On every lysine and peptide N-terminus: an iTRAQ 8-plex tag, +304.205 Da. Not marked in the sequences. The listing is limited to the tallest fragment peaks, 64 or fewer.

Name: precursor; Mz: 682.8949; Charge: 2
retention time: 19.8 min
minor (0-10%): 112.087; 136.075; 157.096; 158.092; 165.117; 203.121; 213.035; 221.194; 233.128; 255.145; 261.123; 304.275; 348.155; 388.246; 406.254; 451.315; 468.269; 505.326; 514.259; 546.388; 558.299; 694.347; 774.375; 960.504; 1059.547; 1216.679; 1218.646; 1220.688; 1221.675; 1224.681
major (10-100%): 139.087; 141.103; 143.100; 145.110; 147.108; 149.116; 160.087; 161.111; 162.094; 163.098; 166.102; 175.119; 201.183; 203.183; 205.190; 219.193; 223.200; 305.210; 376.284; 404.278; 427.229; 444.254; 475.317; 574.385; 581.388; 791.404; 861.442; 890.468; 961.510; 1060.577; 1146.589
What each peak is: 175.119: y1, 444.254: y4, 694.347: y6, 791.404: y7, 890.468: y8, 961.510: y9, 404.278: b1, 475.317: b2, 574.385: b3, 158.092: y1-NH3, 427.229: y4-NH3, 514.259: y5-NH3, 774.375: y7-NH3, 376.284: a1, 546.388: a3, 233.128: internal-PY-CO, 261.123: internal-PY, 348.155: internal-PYS, 112.087: immonium R-NH3, 136.075: immonium Y, 305.210: whole tag
Assignment: VAVPYSPATR [almost certain]
Modifications: only the fixed ones
Monoisotopic mass: 1363.7767 Da
Precursor error: -1.0 ppm
Cleavages seen: 6 of 9
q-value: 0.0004
Protein: Carboxypeptidase E (A0A3Q1F3A8)
Protein positions: 413-422
Observed mass: 1363.775 Da
Order taken from the database: Y5-S6, P7-T9

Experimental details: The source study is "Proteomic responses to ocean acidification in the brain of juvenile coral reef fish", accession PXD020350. Sampled organism(s): Acanthochromis polyacanthus. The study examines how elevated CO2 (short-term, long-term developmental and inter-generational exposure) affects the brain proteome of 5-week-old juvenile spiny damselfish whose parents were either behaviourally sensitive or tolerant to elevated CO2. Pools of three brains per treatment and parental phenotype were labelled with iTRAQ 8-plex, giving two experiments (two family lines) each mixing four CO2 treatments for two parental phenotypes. The sample: material: whole brain; time: juvenile, 5 weeks old; extract: protein, tryptic peptides, SCX fractionated; mixed channels: control and elevated CO2 (short-term, long-term, inter-generational) for sensitive and tolerant parental phenotypes. Cleavage enzyme: trypsin. Acquisition instrument: Q Exactive HF.